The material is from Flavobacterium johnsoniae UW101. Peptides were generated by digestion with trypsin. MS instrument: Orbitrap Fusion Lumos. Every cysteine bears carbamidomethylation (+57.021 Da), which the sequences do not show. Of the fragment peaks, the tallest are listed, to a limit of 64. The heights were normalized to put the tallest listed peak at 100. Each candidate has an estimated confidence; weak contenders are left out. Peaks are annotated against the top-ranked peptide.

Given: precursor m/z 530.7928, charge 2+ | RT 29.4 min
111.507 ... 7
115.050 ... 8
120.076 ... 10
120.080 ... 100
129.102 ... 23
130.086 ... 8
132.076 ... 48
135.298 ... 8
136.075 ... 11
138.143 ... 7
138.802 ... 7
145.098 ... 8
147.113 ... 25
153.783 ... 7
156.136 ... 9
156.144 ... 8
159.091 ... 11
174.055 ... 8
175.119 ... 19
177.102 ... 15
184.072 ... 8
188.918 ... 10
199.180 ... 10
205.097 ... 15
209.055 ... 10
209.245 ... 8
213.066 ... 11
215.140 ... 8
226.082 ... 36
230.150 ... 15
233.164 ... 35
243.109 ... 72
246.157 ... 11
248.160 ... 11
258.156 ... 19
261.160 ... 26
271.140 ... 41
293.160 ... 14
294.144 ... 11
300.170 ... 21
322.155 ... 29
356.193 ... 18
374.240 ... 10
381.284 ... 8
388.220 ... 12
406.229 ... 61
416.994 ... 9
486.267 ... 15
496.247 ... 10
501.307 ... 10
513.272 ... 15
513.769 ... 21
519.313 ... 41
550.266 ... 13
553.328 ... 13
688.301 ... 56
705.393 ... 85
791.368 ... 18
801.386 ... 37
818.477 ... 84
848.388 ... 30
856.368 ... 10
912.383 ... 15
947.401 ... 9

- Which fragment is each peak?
  147.113 y1, 248.160 y2, 406.229 y4, 519.313 y5, 705.393 y6, 818.477 y7, 243.109 b2, 356.193 b3, 129.102 y1-H2O, 130.086 y1-NH3, 230.150 y2-H2O, 388.220 y4-H2O, 501.307 y5-H2O, 226.082 b2-NH3, 159.091 Imm-W

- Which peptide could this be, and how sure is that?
  * NQLWIGTTK [confident]